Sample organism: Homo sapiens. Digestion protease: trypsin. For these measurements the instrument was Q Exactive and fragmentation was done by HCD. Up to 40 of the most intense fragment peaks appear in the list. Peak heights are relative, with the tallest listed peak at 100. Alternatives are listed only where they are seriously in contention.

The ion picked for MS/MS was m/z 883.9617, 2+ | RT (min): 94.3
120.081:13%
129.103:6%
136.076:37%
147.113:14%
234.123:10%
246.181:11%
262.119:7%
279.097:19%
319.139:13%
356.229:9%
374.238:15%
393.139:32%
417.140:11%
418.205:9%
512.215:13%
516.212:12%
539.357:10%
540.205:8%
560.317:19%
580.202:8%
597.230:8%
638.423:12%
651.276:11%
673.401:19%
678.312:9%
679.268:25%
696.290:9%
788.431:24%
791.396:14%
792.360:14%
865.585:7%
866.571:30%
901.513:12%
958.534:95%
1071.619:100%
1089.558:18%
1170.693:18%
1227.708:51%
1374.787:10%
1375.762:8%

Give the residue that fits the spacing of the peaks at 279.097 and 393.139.
Peak-to-peak difference 114.042; matches asparagine (N), residue mass 114.043.

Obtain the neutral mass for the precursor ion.
1765.909 Da, found by subtracting 1.00728 from the m/z and multiplying the difference by 2.

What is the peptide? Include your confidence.
* YDNFGVLGLDLWQVK - very high, 99%

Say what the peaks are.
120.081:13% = imm. F
129.103:6% = y(1)-18
136.076:37% = imm. Y
147.113:14% = y(1)
234.123:10% = internal NF-28
246.181:11% = y(2)
262.119:7% = internal NF
279.097:19% = b(2)
319.139:13% = internal NFG
356.229:9% = y(3)-18
374.238:15% = y(3)
393.139:32% = b(3)
417.140:11% = ?
418.205:9% = internal NFGV
512.215:13% = a(4)
516.212:12% = ?
539.357:10% = ?
540.205:8% = b(4)
560.317:19% = y(4)
580.202:8% = b(5)-17
597.230:8% = b(5)
638.423:12% = ?
651.276:11% = ?
673.401:19% = y(5)
678.312:9% = ?
679.268:25% = b(6)-17
696.290:9% = ?
788.431:24% = y(6)
791.396:14% = ?
792.360:14% = b(7)-17
865.585:7% = ?
866.571:30% = ?
901.513:12% = y(7)
958.534:95% = y(8)
1071.619:100% = y(9)
1089.558:18% = ?
1170.693:18% = y(10)
1227.708:51% = y(11)
1374.787:10% = y(12)
1375.762:8% = ?

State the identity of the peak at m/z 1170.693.
m/z 1170.693 is assigned as y(10), that is, the last 10 residues (VLGLDLWQVK), charge 1+.

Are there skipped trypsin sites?
Missed cleavages: none.

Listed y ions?
y1, y2, y3, y4, y5, y6, y7, y8, y9, y10, y11 and y12.